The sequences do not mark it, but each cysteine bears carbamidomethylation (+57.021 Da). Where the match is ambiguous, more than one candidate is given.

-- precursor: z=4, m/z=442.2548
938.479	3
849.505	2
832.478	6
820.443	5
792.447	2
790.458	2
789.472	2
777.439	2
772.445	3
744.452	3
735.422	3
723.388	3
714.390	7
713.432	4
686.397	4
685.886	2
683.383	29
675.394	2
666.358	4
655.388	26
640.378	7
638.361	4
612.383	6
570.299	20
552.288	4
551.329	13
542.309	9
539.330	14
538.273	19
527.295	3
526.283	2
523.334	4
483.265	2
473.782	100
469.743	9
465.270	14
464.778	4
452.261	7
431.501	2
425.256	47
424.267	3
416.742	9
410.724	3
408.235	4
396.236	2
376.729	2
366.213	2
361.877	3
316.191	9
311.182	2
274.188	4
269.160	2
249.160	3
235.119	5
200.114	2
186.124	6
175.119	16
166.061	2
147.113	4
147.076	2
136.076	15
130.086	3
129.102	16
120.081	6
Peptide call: [Carbamyl]-RPVSSIHPPGRPPAVR
ID confidence: 0.99
PTMs: carbamylation on the N-terminus
Chemical formula: C77H128N28O20
Monoisotopic mass: 1764.9860 Da
Mass error: +2.3 ppm
Share of listed intensity explained: 67%
Stretches of unproven order: G10-R11, P12-A14
Peaks accounted for: y1 (175.119); y2 (274.188); y5 (539.330); y7++ (376.729); y8 (849.505); y8++ (425.256); y9++ (473.782); y9+++ (316.191); y10++ (542.309); y10+++ (361.877); y13++ (685.886); y14++ (735.422); b1 (200.114); b3 (396.236); b4 (483.265); b5 (570.299); b6 (683.383); b7 (820.443); b7++ (410.724); y4-H2O (424.267); y8-NH3 (832.478); y8-NH3++ (416.742); y9-NH3++ (465.270); b5-H2O (552.288); b6-NH3 (666.358); a6 (655.388); a7 (792.447); internal HP (235.119); internal PGR (311.182); internal PPGR (408.235)

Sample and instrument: Source organism: Homo sapiens. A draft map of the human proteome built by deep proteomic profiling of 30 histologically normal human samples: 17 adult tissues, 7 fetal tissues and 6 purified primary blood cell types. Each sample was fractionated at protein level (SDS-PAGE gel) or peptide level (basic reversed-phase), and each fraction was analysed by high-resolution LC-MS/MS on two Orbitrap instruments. Sample details: clinical group: histologically normal; time: adult; material: natural killer cells; extract: basic reversed-phase peptide fractionation; method: basic reversed-phase fractionation, LTQ Orbitrap Elite; fraction: 11. The proteins underwent trypsin digestion. Fragmentation technique: HCD.